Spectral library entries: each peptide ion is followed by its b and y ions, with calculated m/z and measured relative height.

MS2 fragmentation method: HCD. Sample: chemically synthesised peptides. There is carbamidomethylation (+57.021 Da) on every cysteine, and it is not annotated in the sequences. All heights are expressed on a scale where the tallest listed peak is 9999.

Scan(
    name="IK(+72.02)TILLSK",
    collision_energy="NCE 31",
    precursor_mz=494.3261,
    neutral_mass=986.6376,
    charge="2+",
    mz_array=[147.113, 234.145, 314.207, 347.229, 415.255, 437.784, 460.313, 528.339, 573.397, 641.423, 674.445, 841.539, 874.561],
    intensity_array=[3125, 1030, 5351, 4663, 1432, 1830, 3354, 985, 1842, 364, 9999, 69, 3762],
    label=["y(1)", "y(2)", "b(2)", "y(3)", "b(3)", "y(7)^2", "y(4)", "b(4)", "y(5)", "b(5)", "y(6)", "b(7)", "y(7)"]
)

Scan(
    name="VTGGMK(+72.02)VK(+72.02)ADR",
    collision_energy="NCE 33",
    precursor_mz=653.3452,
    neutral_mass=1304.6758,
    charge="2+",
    mz_array=[175.119, 201.123, 258.145, 290.146, 315.166, 361.183, 430.745, 446.207, 473.257, 496.266, 524.776, 561.299, 603.811, 646.323, 660.367, 745.391, 860.484, 991.524, 1048.546, 1105.567, 1206.615],
    intensity_array=[5034, 1669, 275, 1007, 700, 2076, 1181, 1448, 433, 470, 482, 5112, 330, 283, 5986, 295, 5878, 1759, 2016, 9999, 1844],
    label=["y(1)", "b(2)", "b(3)", "y(2)", "b(4)", "y(3)", "y(6)^2", "b(5)", "b(8)^2", "y(7)^2", "y(8)^2", "y(4)", "y(10)^2", "b(6)", "y(5)", "b(7)", "y(6)", "y(7)", "y(8)", "y(9)", "y(10)"]
)

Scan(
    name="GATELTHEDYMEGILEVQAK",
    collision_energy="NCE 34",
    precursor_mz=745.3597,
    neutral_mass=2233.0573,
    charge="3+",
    mz_array=[129.066, 147.113, 218.150, 230.114, 346.208, 445.277, 574.320, 687.404, 800.488, 839.389, 857.509, 954.416, 986.552, 1117.480, 1248.520, 1434.584],
    intensity_array=[950, 3557, 4255, 643, 2202, 4047, 4311, 9999, 707, 590, 4194, 4868, 1795, 5468, 2258, 3152],
    label=["b(2)", "y(1)", "y(2)", "b(3)", "y(3)", "y(4)", "y(5)", "y(6)", "y(7)", "b(8)", "y(8)", "b(9)", "y(9)", "b(10)", "b(11)", "b(13)"]
)

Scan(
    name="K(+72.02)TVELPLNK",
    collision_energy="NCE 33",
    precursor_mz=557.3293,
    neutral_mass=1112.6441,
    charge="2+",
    mz_array=[147.113, 261.156, 302.171, 322.187, 357.213, 374.240, 401.239, 471.293, 530.282, 584.377, 643.366, 713.419, 812.488, 913.535],
    intensity_array=[4772, 3027, 3208, 362, 1010, 743, 2169, 9999, 1699, 2234, 3423, 2468, 6030, 3039],
    label=["y(1)", "y(2)", "b(2)", "b(5)^2", "y(6)^2", "y(3)", "b(3)", "y(4)", "b(4)", "y(5)", "b(5)", "y(6)", "y(7)", "y(8)"]
)

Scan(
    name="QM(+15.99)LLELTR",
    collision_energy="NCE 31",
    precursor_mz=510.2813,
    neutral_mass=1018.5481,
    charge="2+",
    mz_array=[175.119, 276.101, 276.167, 316.192, 389.185, 389.251, 502.269, 518.293, 631.312, 631.377, 744.396, 744.461, 891.497],
    intensity_array=[5014, 1394, 1515, 393, 489, 3711, 406, 9999, 436, 5615, 148, 7187, 699],
    label=["y(1)", "b(2)", "y(2)", "y(5)^2", "b(3)", "y(3)", "b(4)", "y(4)", "b(5)", "y(5)", "b(6)", "y(6)", "y(7)"]
)

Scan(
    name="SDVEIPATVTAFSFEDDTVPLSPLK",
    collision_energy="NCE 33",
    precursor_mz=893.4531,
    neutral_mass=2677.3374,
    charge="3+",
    mz_array=[147.113, 203.066, 260.197, 302.135, 327.713, 357.250, 431.177, 444.282, 544.261, 641.314, 654.419, 753.487, 854.535, 969.562, 1084.589, 1213.631, 1360.699, 1447.731, 1594.764, 1594.800, 1665.837, 1766.885],
    intensity_array=[1391, 1289, 421, 3137, 443, 3825, 5776, 2627, 1422, 246, 9999, 1014, 855, 676, 1770, 1412, 815, 1302, 900, 900, 266, 492],
    label=["y(1)", "b(2)", "y(2)", "b(3)", "y(6)^2", "y(3)", "b(4)", "y(4)", "b(5)", "b(6)", "y(6)", "y(7)", "y(8)", "y(9)", "y(10)", "y(11)", "y(12)", "y(13)", "b(15)", "y(14)", "y(15)", "y(16)"]
)

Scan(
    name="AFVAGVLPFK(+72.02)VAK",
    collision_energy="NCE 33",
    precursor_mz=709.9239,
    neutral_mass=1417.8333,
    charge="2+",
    mz_array=[147.113, 218.150, 219.113, 317.218, 318.181, 389.218, 446.240, 517.334, 545.308, 658.392, 664.403, 761.456, 874.540, 973.608, 1030.630, 1101.667, 1200.735],
    intensity_array=[866, 770, 8476, 443, 3586, 536, 1451, 915, 922, 405, 450, 9999, 5082, 1154, 5712, 5082, 936],
    label=["y(1)", "y(2)", "b(2)", "y(3)", "b(3)", "b(4)", "b(5)", "y(4)", "b(6)", "b(7)", "y(5)", "y(6)", "y(7)", "y(8)", "y(9)", "y(10)", "y(11)"]
)

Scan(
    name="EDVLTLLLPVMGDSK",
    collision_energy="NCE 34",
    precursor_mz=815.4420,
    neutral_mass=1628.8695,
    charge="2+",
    mz_array=[147.113, 234.145, 245.077, 344.145, 349.172, 406.193, 457.229, 537.234, 558.277, 636.302, 671.361, 733.355, 784.445, 846.439, 959.523, 1072.607, 1173.655, 1286.739],
    intensity_array=[757, 1324, 4191, 2920, 341, 1482, 530, 3569, 678, 438, 557, 9999, 197, 4272, 3720, 1926, 2176, 597],
    label=["y(1)", "y(2)", "b(2)", "b(3)", "y(3)", "y(4)", "b(4)", "y(5)", "b(5)", "y(6)", "b(6)", "y(7)", "b(7)", "y(8)", "y(9)", "y(10)", "y(11)", "y(12)"]
)

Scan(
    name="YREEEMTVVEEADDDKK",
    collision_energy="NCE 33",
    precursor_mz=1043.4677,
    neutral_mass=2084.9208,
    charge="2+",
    mz_array=[147.113, 275.208, 390.235, 505.262, 620.289, 707.299, 1137.525, 1811.728],
    intensity_array=[4926, 9999, 6684, 5146, 4401, 6142, 5400, 7187],
    label=["y(1)", "y(2)", "y(3)", "y(4)", "y(5)", "b(5)", "b(9)", "b(15)"]
)